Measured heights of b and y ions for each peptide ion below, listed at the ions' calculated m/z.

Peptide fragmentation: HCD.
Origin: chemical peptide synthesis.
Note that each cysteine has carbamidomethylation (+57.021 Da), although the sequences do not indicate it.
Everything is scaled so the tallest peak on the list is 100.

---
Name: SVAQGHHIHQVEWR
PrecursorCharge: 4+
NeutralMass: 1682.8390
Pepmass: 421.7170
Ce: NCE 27
mz: [175.119,187.108,359.188,361.198,414.548,427.717,433.555,476.241,484.259,490.241,499.920,532.943,552.789,589.309,621.318,649.829,713.858,717.368,749.377,854.427,967.511,1104.570]
intensity: [2,15,1,7,2,12,7,5,5,12,100,7,16,13,7,44,3,13,2,9,3,2]
label: ["y1","b2","y5^2","y2","y9^3","y6^2","y10^3","y11^3","y7^2","y3","y12^3","y13^3","y8^2","y4","y9^2","y10^2","y11^2","y5","y12^2","y6","y7","y8"]

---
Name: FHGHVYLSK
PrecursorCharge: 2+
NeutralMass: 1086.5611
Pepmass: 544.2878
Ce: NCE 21
mz: [147.113,234.145,285.135,342.156,347.229,427.719,470.754,510.292,578.283,609.361,741.347,746.420,803.441,854.431]
intensity: [7,14,80,8,5,4,58,7,7,4,5,11,100,17]
label: ["y1","y2","b2","b3","y3","b7^2","y8^2","y4","b5","y5","b6","y6","y7","b7"]

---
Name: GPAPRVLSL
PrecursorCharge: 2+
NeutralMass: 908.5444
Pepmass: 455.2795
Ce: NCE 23
mz: [132.102,155.081,219.134,226.119,289.674,332.218,342.724,346.216,378.242,389.732,426.769,479.272,578.341,587.388,684.440,691.425,755.477,778.457]
intensity: [28,53,62,53,1,17,8,11,4,19,17,3,8,3,100,56,43,30]
label: ["y1","b2","y2","b3","b6^2","y3","y6^2","b7^2","y7^2","b8^2","y8^2","b5","b6","y5","y6","b7","y7","b8"]

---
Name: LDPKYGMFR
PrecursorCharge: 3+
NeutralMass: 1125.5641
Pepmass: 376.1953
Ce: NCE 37
mz: [175.119,229.118,322.187,401.207,449.734,453.228,510.249,673.313,801.408]
intensity: [20,8,9,5,2,4,37,100,33]
label: ["y1","b2","y2","y6^2","y7^2","y3","y4","y5","y6"]

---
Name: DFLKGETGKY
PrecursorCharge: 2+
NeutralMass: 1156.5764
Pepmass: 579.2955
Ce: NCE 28
mz: [182.081,263.103,310.176,367.198,376.187,391.706,448.248,468.245,488.759,504.282,521.782,561.303,597.288,654.309,690.346,782.404,791.393,848.415,895.488,976.510]
intensity: [32,100,22,11,29,12,39,24,17,5,51,13,5,94,30,88,24,42,46,27]
label: ["y1","b2","y2","y3","b3","y7^2","y8^2","y4","b9^2","b4","y9^2","b5","y5","y6","b6","y7","b7","b8","y8","b9"]

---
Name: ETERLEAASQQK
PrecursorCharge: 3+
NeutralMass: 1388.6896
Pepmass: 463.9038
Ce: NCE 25
mz: [147.113,245.635,275.171,281.153,316.672,403.230,415.206,490.262,515.786,561.299,580.307,629.325,630.831,632.336,758.368,761.379,829.405,874.463]
intensity: [3,5,7,10,8,6,2,69,14,66,32,2,14,100,3,14,4,2]
label: ["y1","y4^2","y2","y5^2","y6^2","y3","b7^2","y4","y9^2","y5","y10^2","b5","y11^2","y6","b6","y7","b7","y8"]